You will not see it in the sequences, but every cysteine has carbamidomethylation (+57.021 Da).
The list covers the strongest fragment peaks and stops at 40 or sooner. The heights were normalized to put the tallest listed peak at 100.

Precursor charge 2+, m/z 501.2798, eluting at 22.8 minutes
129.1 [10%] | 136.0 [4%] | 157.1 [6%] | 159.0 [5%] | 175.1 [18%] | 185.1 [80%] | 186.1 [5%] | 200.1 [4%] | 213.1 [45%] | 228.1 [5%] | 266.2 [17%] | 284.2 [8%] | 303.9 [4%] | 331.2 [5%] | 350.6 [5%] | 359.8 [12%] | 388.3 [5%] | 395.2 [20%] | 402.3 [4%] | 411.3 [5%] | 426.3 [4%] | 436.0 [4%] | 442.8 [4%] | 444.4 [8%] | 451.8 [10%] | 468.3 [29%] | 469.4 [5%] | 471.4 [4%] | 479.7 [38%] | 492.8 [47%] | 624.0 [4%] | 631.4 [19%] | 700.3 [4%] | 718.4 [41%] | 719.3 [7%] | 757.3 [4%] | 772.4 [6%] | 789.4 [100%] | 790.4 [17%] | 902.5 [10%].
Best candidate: VLASYGHVR (very strong)
Calculated monoisotopic mass: 1000.5454 Da | Error: -0.4 ppm | Explained intensity: 74% | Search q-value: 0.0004
Assigned peaks:
129.1 [10%] = unknown | 136.0 [4%] = imm Y | 157.1 [6%] = y1-H2O+ | 159.0 [5%] = unknown | 175.1 [18%] = y1+ | 185.1 [80%] = a2+ | 186.1 [5%] = unknown | 200.1 [4%] = unknown | 213.1 [45%] = b2+ | 228.1 [5%] = unknown | 266.2 [17%] = b3-H2O+ | 284.2 [8%] = b3+ | 303.9 [4%] = unknown | 331.2 [5%] = unknown | 350.6 [5%] = unknown | 359.8 [12%] = y6++ | 388.3 [5%] = unknown | 395.2 [20%] = y7++ | 402.3 [4%] = unknown | 411.3 [5%] = y3+ | 426.3 [4%] = unknown | 436.0 [4%] = unknown | 442.8 [4%] = y8-H2O++ | 444.4 [8%] = unknown | 451.8 [10%] = y8++ | 468.3 [29%] = y4+ | 469.4 [5%] = y4+ 13C | 471.4 [4%] = unknown | 479.7 [38%] = unknown | 492.8 [47%] = unknown | 624.0 [4%] = unknown | 631.4 [19%] = y5+ | 700.3 [4%] = y6-H2O+ | 718.4 [41%] = y6+ | 719.3 [7%] = y6+ 13C | 757.3 [4%] = unknown | 772.4 [6%] = y7-NH3+ | 789.4 [100%] = y7+ | 790.4 [17%] = y7+ 13C | 902.5 [10%] = y8+.

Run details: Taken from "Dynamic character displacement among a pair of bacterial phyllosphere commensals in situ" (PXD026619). The study's record names Rhizobium sp. Leaf68 and Sphingomonas sp. Leaf257. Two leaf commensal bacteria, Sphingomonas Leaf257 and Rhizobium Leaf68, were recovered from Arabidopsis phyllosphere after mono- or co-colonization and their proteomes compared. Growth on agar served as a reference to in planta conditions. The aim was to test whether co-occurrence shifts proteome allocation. The digest was prepared with trypsin. Instrument: Orbitrap Fusion, HCD. Fragments were measured at unit resolution, so match them within 0.5 m/z.